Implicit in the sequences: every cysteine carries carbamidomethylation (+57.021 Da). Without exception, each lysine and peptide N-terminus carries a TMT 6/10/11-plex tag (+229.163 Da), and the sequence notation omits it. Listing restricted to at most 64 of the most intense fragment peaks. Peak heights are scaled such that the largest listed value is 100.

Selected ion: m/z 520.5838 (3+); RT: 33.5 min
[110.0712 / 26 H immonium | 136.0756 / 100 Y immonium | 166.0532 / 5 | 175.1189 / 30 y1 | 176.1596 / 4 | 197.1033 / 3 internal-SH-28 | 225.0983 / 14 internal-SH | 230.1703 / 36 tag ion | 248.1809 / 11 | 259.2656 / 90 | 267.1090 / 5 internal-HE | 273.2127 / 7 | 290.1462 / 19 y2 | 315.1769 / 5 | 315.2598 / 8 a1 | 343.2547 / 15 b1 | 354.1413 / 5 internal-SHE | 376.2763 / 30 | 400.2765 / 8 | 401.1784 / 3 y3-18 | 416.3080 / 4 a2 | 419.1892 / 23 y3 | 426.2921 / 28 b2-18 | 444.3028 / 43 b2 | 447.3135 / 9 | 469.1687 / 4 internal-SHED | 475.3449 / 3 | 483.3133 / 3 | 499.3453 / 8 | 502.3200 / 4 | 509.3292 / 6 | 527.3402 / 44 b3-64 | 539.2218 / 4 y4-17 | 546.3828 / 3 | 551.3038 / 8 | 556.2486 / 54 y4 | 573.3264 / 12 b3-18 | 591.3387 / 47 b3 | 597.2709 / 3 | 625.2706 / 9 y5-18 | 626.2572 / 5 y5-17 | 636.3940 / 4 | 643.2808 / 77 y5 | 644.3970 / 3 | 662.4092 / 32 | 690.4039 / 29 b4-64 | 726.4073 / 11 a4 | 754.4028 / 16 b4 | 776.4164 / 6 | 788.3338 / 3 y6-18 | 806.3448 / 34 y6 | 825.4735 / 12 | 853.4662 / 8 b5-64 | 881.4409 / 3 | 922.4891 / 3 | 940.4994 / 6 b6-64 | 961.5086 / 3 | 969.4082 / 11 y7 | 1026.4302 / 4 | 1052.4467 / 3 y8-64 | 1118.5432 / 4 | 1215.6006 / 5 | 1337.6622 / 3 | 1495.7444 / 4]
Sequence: LTM[Oxidation]YYSHEDR (99%)
Modifications: oxidation on M3
Calculated mass: 1558.7289 Da
Precursor error: +0.4 ppm
Share of listed intensity explained: 72%
Protein: 4-deoxy-L-threo-5-hexosulose-uronate ketol-isomerase (kduI, P50843)
Protein positions: 35-44
Neutral mass: 1558.730 Da
Stretches of unproven order: none

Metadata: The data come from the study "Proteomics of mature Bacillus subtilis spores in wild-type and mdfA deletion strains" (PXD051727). The sample was sourced from Bacillus subtilis PY79. The sample: strain: PY79; material: mature spores; extract: high pH reversed-phase peptide fraction; fraction: 2. The proteins were cleaved with trypsin. Data acquired on Orbitrap Fusion.